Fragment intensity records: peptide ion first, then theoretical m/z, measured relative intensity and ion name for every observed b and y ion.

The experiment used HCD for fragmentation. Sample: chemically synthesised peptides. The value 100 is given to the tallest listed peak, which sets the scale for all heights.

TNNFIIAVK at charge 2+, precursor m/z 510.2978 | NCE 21
    804.498 / 100 y7
    216.098 / 70 b2
    543.386 / 48 y5
    690.455 / 36 y6
    317.218 / 33 y3
    430.302 / 31 y4
    147.113 / 27 y1
    330.141 / 15 b3
    477.209 / 15 b4
    246.181 / 11 y2
    459.774 / 10 y8(2+)
    918.541 / 8 y8
    590.293 / 7 b5
    873.483 / 6 b8
    402.753 / 6 y7(2+)
    703.377 / 5 b6
    774.414 / 3 b7

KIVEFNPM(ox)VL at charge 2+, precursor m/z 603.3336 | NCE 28
    731.409 / 100 b6
    414.734 / 81 b7(2+)
    488.252 / 73 b8(2+)
    975.497 / 69 b8
    475.258 / 58 y4
    231.170 / 45 y2
    132.102 / 20 y1
    617.366 / 18 b5
    366.208 / 17 b6(2+)
    341.255 / 16 b3
    537.786 / 14 b9(2+)
    1074.565 / 14 b9
    470.297 / 10 b4
    589.301 / 9 y5
    242.186 / 7 b2
    378.206 / 4 y3
    828.461 / 4 b7
    865.412 / 2 y7
    964.481 / 1 y8
    736.370 / 1 y6

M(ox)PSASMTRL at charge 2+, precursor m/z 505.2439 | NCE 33
    765.392 / 100 y7
    678.360 / 66 y6
    862.445 / 62 y8
    607.323 / 61 y5
    520.291 / 40 y4
    245.095 / 37 b2
    132.102 / 36 y1
    389.251 / 24 y3
    431.726 / 23 y8(2+)
    288.203 / 6 y2

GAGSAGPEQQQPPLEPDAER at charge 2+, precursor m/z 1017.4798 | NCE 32
    1023.511 / 100 y9
    587.278 / 42 y5
    926.458 / 13 y8
    375.199 / 13 y3
    716.321 / 11 y6
    1151.569 / 9 y10
    1011.449 / 7 b11
    1279.628 / 6 y11
    883.390 / 5 b10
    175.119 / 5 y1
    755.332 / 4 b9
    1407.686 / 3 y12
    627.273 / 3 b8
    829.405 / 2 y7
    1690.803 / 2 y15
    1633.782 / 2 y14
    817.394 / 2 y14(2+)
    304.162 / 2 y2
    1447.681 / 1 b15
    845.905 / 1 y15(2+)
    273.119 / 1 b4
    344.156 / 1 b5
    401.178 / 1 b6
    490.226 / 1 y4
    129.066 / 1 b2
    186.087 / 1 b3
    1108.502 / 1 b12
    498.231 / 1 b7
    1318.639 / 1 b14
    1761.840 / 1 y16
    1536.729 / 1 y13

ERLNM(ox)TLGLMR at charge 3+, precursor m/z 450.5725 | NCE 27
    476.265 / 100 y4
    589.349 / 26 y5
    761.361 / 16 b6
    513.278 / 15 b4
    175.119 / 13 y1
    690.397 / 11 y6
    330.660 / 9 b5(2+)
    419.243 / 9 y3
    660.313 / 8 b5
    306.159 / 6 y2
    381.184 / 5 b6(2+)
    610.834 / 2 y10(2+)
    295.178 / 2 y5(2+)
    399.235 / 2 b3

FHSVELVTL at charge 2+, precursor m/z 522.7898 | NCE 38
    233.150 / 100 y2
    285.135 / 80 b2
    600.278 / 66 b5
    713.362 / 57 b6
    132.102 / 51 y1
    372.167 / 29 b3
    471.235 / 11 b4
    812.430 / 10 b7
    300.642 / 2 b5(2+)

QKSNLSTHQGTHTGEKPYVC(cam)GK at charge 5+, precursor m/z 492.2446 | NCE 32
    723.349 / 100 y6
    364.165 / 72 y3
    566.939 / 60 y15(3+)
    362.178 / 58 y6(2+)
    569.782 / 58 y10(2+)
    463.233 / 52 y4
    629.632 / 38 y17(3+)
    626.297 / 37 y5
    493.243 / 29 b14(3+)
    519.258 / 29 y9(2+)
    204.134 / 26 y2
    781.375 / 26 y14(2+)
    717.346 / 23 y13(2+)
    426.226 / 21 y7(2+)
    425.877 / 20 y11(3+)
    147.113 / 18 y1
    600.621 / 18 y16(3+)
    521.252 / 16 y14(3+)
    667.327 / 15 y18(3+)
    638.311 / 14 y11(2+)
    851.444 / 11 y7
    512.762 / 11 b9(2+)
    705.341 / 8 y19(3+)

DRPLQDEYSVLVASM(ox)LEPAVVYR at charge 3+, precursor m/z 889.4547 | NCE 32
    704.409 / 100 y6
    833.452 / 44 y7
    1203.564 / 44 b10
    946.536 / 40 y8
    1316.648 / 31 b11
    1350.709 / 28 y12
    658.828 / 25 b11(2+)
    1180.603 / 21 y10
    1251.640 / 20 y11
    437.251 / 20 y3
    1415.717 / 17 b12
    1104.496 / 17 b9
    602.286 / 15 b10(2+)
    552.751 / 13 b9(2+)
    338.182 / 13 y2
    1093.571 / 11 y9
    854.400 / 10 b7
    1486.754 / 10 b13
    175.119 / 10 y1
    725.358 / 9 b6
    708.362 / 9 b12(2+)
    1463.793 / 8 y13
    1017.464 / 7 b8
    509.235 / 6 b8(2+)
    610.331 / 6 b5
    743.880 / 5 b13(2+)
    272.135 / 5 b2
    607.356 / 3 y5
    1573.786 / 2 b14
    536.319 / 2 y4

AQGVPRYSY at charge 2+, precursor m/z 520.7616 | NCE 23
    685.330 / 100 y5
    841.420 / 99 y7
    200.103 / 44 b2
    356.193 / 24 b4
    257.124 / 17 b3
    485.243 / 7 y8(2+)
    784.399 / 6 y6
    859.442 / 3 b8
    182.081 / 3 y1
    772.410 / 2 b7
    269.113 / 2 y2
    430.225 / 2 b8(2+)
    588.278 / 2 y4
    343.169 / 1 y5(2+)

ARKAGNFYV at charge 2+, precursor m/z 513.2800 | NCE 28
    454.741 / 100 b8(2+)
    745.410 / 76 b7
    281.150 / 56 y2
    373.209 / 32 b7(2+)
    598.342 / 30 b6
    908.474 / 21 b8
    118.086 / 9 y1
    427.278 / 7 b4
    228.146 / 6 b2
    356.240 / 6 b3
    484.299 / 4 b5
    798.414 / 2 y7
    428.218 / 2 y3

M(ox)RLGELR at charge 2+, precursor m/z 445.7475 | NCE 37
    175.119 / 100 y1
    288.203 / 94 y2
    587.351 / 63 y5
    474.267 / 41 y4
    372.230 / 26 y6(2+)
    603.292 / 16 b5